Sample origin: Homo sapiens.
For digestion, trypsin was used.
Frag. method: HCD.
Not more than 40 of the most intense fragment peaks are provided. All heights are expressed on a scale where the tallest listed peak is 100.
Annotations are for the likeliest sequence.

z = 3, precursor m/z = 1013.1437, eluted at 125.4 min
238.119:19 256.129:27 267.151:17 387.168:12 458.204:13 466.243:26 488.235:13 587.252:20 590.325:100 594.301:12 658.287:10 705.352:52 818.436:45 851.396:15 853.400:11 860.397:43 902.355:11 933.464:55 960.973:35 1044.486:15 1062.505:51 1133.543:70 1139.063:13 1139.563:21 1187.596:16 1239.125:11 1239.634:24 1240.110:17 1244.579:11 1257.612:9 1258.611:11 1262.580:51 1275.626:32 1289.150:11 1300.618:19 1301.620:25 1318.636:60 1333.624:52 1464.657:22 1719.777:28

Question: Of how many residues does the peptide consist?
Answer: It has 27 residues.

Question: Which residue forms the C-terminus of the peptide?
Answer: The residue is arginine (R).

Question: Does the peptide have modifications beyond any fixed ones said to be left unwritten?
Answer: Yes. Modification entry: carbamylation on the N-terminus.

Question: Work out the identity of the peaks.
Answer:
- y6+, 590.33
- y7+ +D, 705.35
- y8+ +L, 818.44
- y9+ +D, 933.46
- y10+ +E, 1062.51
- y11+ +A, 1133.54
- y12+ +E, 1262.58
- y13+ +A, 1333.62
- y14+ +M, 1464.66
- y17+ +PGT, 1719.78
- y17++, 860.40
- b3+ +[+43.0058]-FFK, 466.24
- b9+, 1187.60
- b9++, 594.30
- b10+ +M, 1318.64
- y10-H2O+, 1044.49
- y12-H2O+, 1244.58
- y17-H2O++, 851.40
- b10-H2O+, 1300.62
- b10-NH3+, 1301.62
- int PGT-H2O, 238.12
- int PGT, 256.13
- int MPGT, 387.17
- int PGTMA, 458.20
- int PGTMAE, 587.25

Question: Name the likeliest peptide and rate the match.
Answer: [+43.0058]-FFKLQQHQSMPGTMAEAEDLDGGTLSR, probability 98%

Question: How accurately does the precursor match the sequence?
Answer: That is an error of +0.8 ppm, since the calculated m/z is 1013.1429.

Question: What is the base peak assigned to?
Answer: Assignment for m/z 590.325: y6+, i.e. the last 6 residues (GGTLSR), charge 1+.